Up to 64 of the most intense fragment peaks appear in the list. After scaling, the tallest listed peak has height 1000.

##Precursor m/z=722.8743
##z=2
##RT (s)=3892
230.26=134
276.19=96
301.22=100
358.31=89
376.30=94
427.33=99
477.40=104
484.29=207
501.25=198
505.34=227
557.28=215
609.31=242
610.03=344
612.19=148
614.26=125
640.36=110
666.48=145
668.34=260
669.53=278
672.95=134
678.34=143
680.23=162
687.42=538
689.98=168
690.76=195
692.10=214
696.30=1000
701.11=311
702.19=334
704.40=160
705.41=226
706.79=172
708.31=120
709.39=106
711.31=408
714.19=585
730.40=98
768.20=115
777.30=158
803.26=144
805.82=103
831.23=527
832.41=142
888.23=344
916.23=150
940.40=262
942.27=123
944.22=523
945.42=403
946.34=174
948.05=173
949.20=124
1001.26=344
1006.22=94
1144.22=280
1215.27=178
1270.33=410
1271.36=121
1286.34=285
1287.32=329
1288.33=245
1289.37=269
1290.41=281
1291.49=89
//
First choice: (tmt)-AGFYYIGPGDR
Confidence: firm, 99%
Elemental formula: C65[13C]4H98N15[15N]O18
Stretches of unproven order: G2-F3, P8-D10
Fragment annotation: b1 at 301.22, y6 at 614.26, b4 at 668.34, y7 at 777.30, b5 at 831.23, b5 iso1 at 832.41, y8 at 940.40, b6 at 944.22, b7 at 1001.26, y10 at 1144.22, b10 at 1270.33, b10 iso1 at 1271.36

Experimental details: The sample analysed here came from Homo sapiens. The sample: run type: fraction series; material: hiPSC-derived pancreatic endocrine cells and adult pancreatic islets (mixed in TMT pool); extract: basic pH reversed-phase peptide fraction. Digest: trypsin. Mass spectrometer Orbitrap Fusion, fragmentation CID. Fragments were measured at unit resolution, so match them within 0.5 m/z.